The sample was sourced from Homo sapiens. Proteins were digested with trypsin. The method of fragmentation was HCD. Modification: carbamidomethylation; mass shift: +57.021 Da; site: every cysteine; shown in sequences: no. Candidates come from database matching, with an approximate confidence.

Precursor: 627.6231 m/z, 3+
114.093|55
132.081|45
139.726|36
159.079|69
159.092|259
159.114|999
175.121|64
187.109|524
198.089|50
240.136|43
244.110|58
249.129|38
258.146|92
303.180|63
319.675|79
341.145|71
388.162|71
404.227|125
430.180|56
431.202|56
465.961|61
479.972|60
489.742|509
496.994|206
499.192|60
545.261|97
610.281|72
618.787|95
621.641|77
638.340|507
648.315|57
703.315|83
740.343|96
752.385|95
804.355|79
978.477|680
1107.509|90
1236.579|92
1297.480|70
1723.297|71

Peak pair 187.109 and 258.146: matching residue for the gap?
Here the gap is 71.037, a match for alanine (A) with its residue mass of 71.037.

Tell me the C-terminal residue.
Residue: arginine (R).

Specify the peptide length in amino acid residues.
A total of 17 residues.

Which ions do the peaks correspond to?
159.079 = AS internal, 159.092 = imm. W, 159.114 = a2, 175.121 = y1, 187.109 = b2, 240.136 = b3-H2O, 244.110 = GW internal, 258.146 = b3, 303.180 = y2, 319.675 = y5++, 341.145 = PEN internal, 388.162 = SGGW internal, 404.227 = y3, 489.742 = y8++, 545.261 = y9-H2O++, 610.281 = y10-NH3++, 618.787 = y10++, 638.340 = y5, 703.315 = y11-NH3++, 740.343 = y12++, 752.385 = y6, 978.477 = y8, 1107.509 = y9, 1236.579 = y10

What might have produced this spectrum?
SVASGGWQ[Deamidated]EPENPHTQR (99%)

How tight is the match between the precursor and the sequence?
Against the calculated m/z of 627.6222, the error is +1.4 ppm.

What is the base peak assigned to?
mz=159.114; ion=a2; description=the first 2 residues (SV), charge 1+, minus CO

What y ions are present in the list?
y1, y2, y3, y5, y6, y8, y9, y10 and y12.